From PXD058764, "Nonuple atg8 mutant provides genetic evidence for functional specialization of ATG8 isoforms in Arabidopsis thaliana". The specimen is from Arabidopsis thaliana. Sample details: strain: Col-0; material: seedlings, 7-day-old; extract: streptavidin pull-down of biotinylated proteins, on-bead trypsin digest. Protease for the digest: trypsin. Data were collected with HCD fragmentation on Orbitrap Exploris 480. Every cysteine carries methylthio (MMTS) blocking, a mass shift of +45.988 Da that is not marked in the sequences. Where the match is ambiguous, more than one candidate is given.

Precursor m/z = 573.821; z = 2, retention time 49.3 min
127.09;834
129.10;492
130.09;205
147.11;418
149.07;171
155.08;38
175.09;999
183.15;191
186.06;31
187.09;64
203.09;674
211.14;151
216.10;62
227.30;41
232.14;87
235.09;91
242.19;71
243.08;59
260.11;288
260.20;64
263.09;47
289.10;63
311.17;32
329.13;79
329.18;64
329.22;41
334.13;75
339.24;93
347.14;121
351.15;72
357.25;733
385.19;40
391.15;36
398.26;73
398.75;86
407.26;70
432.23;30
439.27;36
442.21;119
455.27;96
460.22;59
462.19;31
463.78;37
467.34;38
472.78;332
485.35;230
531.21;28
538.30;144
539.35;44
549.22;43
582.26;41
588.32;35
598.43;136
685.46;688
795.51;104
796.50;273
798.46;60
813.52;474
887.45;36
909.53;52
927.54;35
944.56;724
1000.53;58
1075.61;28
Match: AMMQSLKPIK
Probability: 99%
PTMs: none | Chemical formula: C50H91N13O13S2 | Monoisotopic mass: 1145.6301 Da | Explained intensity: 81% | Observed mass: 1145.627 Da | Order taken from the database: none
Fragment annotation: 129.10 y1-H2O, 130.09 y1-NH3, 147.11 y1, 175.09 a2, 183.15 internal-PI-CO, 203.09 b2, 211.14 internal-PI, 216.10 internal-QS, 235.09 internal-MM-CO, 242.19 y2-H2O, 260.11 internal-MQ, 260.20 y2, 263.09 internal-MM, 311.17 internal-QSL-H2O, 329.13 internal-MQS-H2O, 329.18 internal-QSL, 329.22 internal-SLK, 334.13 b3, 339.24 y3-H2O, 347.14 internal-MQS, 357.25 y3, 391.15 internal-MMQ, 398.26 y7-H2O++, 398.75 y7-NH3++, 407.26 y7++, 460.22 internal-MQSL, 462.19 b4, 463.78 y8-H2O++, 467.34 y4-H2O, 472.78 y8++, 485.35 y4, 531.21 b5-H2O, 538.30 y9++, 549.22 b5, 598.43 y5, 685.46 y6, 795.51 y7-H2O, 796.50 y7-NH3, 813.52 y7, 887.45 b8, 927.54 y8-NH3, 944.56 y8, 1000.53 b9, 1075.61 y9